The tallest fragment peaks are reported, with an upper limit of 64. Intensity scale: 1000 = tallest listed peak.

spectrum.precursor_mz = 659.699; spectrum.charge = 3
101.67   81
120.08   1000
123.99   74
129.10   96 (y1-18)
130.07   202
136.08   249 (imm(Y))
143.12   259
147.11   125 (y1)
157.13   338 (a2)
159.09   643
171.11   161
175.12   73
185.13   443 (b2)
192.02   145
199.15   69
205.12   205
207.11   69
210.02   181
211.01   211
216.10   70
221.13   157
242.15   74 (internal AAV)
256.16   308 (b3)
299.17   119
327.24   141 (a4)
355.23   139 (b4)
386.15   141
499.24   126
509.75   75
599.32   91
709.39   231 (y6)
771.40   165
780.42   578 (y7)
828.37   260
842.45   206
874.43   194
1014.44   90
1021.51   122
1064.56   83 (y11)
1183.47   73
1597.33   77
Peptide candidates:
1. LAAVLGAGIM(ox)GGGIAYQSALK (confidence 90%)
Elemental formula: C88H149N23O26S | Calculated mass: 1976.0765 Da | Share of listed intensity explained: 34% | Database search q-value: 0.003 | Order not fixed by the main ion series: L1-A2, L5-M10, G11-I14, Y16-L20

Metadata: Proteins were digested with trypsin. The mass spectrometer used for acquisition was Orbitrap Fusion. These are deconvoluted peaks, so an ion of higher charge, the precursor included, can appear at its 1+ m/z.